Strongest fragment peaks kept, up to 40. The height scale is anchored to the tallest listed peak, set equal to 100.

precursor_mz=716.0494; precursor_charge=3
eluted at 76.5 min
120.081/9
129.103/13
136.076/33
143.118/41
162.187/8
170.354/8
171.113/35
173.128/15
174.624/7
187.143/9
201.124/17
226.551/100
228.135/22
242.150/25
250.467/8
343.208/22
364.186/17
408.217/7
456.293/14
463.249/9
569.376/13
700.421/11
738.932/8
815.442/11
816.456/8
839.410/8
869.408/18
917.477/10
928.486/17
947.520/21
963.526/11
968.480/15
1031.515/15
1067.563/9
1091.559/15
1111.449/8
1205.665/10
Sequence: GIAAPLHIENVDTDMIIPAR
Conf.: 0.90
Calculated monoisotopic mass: 2145.1252 Da
Share of listed intensity explained: 31%
Cleavages seen: 9 of 19
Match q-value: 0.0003
Precursor neutral mass: 2145.126 Da
Peak labels:
343.208: y3
456.293: y4
569.376: y5
700.421: y6
815.442: y7
1031.515: y9
917.477: y16(2+)
171.113: b2
242.150: b3
143.118: a2

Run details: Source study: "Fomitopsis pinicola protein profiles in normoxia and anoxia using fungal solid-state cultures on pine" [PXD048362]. The sample material stems from Fomitopsis pinicola. For digestion, trypsin was used. What were the spectra measured on? Orbitrap Exploris 480.